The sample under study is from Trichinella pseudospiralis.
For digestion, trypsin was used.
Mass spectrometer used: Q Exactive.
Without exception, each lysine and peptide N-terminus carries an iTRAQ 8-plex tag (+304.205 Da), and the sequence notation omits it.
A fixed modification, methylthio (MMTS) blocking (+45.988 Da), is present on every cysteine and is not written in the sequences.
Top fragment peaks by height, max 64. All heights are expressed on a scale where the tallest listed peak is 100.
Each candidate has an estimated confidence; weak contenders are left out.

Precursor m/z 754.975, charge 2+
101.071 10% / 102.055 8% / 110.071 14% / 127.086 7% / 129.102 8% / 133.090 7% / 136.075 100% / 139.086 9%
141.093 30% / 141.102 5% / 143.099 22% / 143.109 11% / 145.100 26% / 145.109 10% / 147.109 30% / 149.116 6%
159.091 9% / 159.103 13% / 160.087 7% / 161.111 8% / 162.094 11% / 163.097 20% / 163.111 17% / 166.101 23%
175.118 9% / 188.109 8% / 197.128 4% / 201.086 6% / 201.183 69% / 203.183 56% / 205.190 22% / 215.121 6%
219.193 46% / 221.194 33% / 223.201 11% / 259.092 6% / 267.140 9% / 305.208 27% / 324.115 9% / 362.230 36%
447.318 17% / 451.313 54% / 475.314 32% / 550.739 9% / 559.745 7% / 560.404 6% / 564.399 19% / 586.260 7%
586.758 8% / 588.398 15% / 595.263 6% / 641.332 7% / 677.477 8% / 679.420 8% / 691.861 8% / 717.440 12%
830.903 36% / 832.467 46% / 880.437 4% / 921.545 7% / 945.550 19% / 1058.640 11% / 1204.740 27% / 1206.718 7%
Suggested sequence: GLLEDILK 99%
Mods: only the fixed ones
Formula: C55[13C]14H121N15[15N]2O19
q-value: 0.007
Precursor neutral mass: 1507.935 Da
Specificity: one end was not made by the enzyme
Order not shown by the fragments: none
Fragment assignments: 451.313: y1, 564.399: y2, 677.477: y3, 921.545: y5, 362.230: b1, 475.314: b2, 588.398: b3, 717.440: b4, 832.467: b5, 945.550: b6, 1058.640: b7, 447.318: a2, 560.404: a3, 102.055: immonium E, 305.208: intact tag